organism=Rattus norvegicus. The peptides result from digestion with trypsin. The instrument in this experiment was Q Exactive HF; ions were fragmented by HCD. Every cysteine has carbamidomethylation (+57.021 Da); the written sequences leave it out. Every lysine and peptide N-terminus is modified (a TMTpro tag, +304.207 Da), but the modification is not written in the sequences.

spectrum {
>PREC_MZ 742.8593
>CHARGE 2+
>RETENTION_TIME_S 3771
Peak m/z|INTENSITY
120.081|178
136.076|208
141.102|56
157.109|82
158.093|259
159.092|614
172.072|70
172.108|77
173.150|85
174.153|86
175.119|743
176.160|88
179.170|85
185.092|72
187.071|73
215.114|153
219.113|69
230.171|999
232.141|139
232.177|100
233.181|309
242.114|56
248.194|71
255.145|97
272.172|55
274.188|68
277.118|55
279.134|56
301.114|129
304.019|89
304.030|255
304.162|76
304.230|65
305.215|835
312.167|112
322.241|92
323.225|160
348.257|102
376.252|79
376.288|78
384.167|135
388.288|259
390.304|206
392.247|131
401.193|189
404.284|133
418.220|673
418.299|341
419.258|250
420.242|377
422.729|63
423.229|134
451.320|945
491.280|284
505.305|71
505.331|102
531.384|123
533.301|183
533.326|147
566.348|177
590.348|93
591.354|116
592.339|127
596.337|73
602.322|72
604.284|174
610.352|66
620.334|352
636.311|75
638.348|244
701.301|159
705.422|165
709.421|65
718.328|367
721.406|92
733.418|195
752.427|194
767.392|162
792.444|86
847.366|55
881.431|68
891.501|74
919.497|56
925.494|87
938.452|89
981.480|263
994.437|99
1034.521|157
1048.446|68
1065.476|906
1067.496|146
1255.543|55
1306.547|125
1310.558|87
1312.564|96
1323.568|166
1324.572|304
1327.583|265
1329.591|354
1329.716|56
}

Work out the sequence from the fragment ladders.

Taking the precursor at m/z 742.8593 with its charge of 2+, we get a neutral mass of 1483.704 Da.

In the y series, reading runs from the C-terminus and begins at water plus a proton (19.018):
y1 175.119: +156.101 = R
y2 232.141: +57.022 = G
y3 418.220: +186.079 = W
y(n) 604.284: +186.064 = a gap that fits W, or A + D, or E + G (order open)
y(n) 718.328: +114.044 = N
y(n) 847.366: +129.038 = E
y(n) 994.437: +147.071 = F
y(n) 1065.476: +71.039 = A
Remaining mass between the last y ion and MH+: 419.24 = D with the terminal +304.21

b series | from N-terminus | start H+ (1.007):
b1 420.242: +419.235 = D with the terminal +304.21
b2 491.280: +71.038 = A
b3 638.348: +147.068 = F
b4 767.392: +129.044 = E
b5 881.431: +114.039 = N
b6 938.452: +57.021 = G
b7 1067.496: +129.044 = E
MH+ - H2O - last b ion: 399.20 = an unread stretch

Matched peptide: DAFENGEWGR. Calculated mass: 1483.702 Da.

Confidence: 0.99
Marked peaks: {"y9": 1065.476, "intact tag": 305.215, "y1": 175.119, "y3": 418.220, "immonium W": 159.092, "b1": 420.242, "y6": 718.328, "b3-18": 620.334, "b2": 491.280, "y1-17": 158.093, "b3": 638.348, "y3-17": 401.193, "immonium F": 120.081, "y5": 604.284, "b4": 767.392, "y6-17": 701.301, "y2-17": 215.114, "b7": 1067.496, "y2": 232.141, "a1": 392.247, "ENG internal": 301.114, "y8": 994.437, "b6": 938.452, "y1-18": 157.109, "y9-17": 1048.446, "b5": 881.431, "a3": 610.352, "y7": 847.366}
Probably mixed in: NNSLWDK, 2+, precursor 742.92. Ions: y1 451.320, b2 533.301, y2 566.348, b4 733.418, y3 752.427, b5 919.497, b6 1034.521